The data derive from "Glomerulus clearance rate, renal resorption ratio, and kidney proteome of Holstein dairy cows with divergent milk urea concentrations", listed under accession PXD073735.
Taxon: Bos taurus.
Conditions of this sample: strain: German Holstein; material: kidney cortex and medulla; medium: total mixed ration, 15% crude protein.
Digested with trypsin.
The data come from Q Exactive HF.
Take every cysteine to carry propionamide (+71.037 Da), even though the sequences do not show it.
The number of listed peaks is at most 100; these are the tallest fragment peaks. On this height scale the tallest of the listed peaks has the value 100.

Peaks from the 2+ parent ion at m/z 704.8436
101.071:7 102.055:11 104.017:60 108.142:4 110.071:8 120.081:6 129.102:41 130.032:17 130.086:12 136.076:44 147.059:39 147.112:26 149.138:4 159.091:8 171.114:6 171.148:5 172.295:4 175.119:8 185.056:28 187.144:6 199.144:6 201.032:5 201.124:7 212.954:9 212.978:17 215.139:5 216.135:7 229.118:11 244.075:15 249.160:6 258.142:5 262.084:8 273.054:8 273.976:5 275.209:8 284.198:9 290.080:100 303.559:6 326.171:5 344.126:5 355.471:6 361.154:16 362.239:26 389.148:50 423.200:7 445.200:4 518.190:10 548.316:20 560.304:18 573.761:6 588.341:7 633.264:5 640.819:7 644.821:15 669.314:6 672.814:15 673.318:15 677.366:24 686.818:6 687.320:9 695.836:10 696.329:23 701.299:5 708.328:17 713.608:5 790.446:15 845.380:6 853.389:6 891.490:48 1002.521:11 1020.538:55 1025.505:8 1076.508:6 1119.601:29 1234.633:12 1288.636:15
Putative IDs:
1. CDVETLEWSKK	high, 99%
Modifications: only the fixed ones; Calculated mass: 1407.6704 Da; Precursor mass error: +1.6 ppm; Cleavages seen: 10 of 10; Residues whose order the peaks leave open: none
Explained peaks: [(102.055, "immonium E"), (129.102, "y1-H2O+"), (130.086, "y1-NH3+"), (147.059, "a1+"), (147.112, "y1+"), (159.091, "immonium W"), (187.144, "int. TL-CO"), (201.124, "int. VE-CO"), (215.139, "int. TL"), (216.135, "int. SK"), (229.118, "int. VE"), (262.084, "a2+"), (275.209, "y2+"), (290.080, "b2+"), (361.154, "a3+"), (362.239, "y3+"), (389.148, "b3+"), (518.190, "b4+"), (548.316, "y4+"), (560.304, "y9++"), (677.366, "y5+"), (695.836, "precursor-H2O++"), (696.329, "precursor-NH3++"), (790.446, "y6+"), (891.490, "y7+"), (1002.521, "y8-H2O+"), (1020.538, "y8+"), (1119.601, "y9+"), (1234.633, "y10+")]